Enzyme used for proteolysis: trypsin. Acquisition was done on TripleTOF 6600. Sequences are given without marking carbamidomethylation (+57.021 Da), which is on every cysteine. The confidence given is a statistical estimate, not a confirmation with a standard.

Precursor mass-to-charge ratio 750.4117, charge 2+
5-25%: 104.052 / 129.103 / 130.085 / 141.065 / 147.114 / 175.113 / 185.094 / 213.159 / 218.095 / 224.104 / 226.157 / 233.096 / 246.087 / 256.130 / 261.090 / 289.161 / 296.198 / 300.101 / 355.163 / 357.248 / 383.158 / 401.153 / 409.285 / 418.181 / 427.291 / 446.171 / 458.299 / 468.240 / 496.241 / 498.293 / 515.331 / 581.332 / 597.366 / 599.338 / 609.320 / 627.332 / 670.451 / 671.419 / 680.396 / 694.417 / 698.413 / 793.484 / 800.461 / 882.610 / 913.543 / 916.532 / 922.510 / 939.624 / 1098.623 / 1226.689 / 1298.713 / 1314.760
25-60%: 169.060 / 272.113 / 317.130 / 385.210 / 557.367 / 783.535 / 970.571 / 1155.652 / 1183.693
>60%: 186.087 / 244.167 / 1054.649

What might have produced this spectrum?
  TTAAGQGLEGVLLGGR: very strong, 99%

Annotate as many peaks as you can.
289.16 is y3 +GGR | 515.33 is y5 +LL | 671.42 is y7 +GV | 800.46 is y8 +E | 913.54 is y9 +L | 970.57 is y10 +G | 1098.62 is y11 +Q | 1155.65 is y12 +G | 1226.69 is y13 +A | 597.37 is y6-NH3 | 185.09 is b2-H2O | 256.13 is b3-H2O

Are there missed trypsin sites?
Count: 0.

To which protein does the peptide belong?
Protein transport protein SEC24-like isoform X1 (LOC101491138, A0A1S2Z971), residues 232 to 247 (not unique: other genes encoding it, 1).

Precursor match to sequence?
The theoretical m/z is 750.4125, which gives an error of -1.0 ppm.

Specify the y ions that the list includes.
y3, y5, y7, y8, y9, y10, y11, y12 and y13.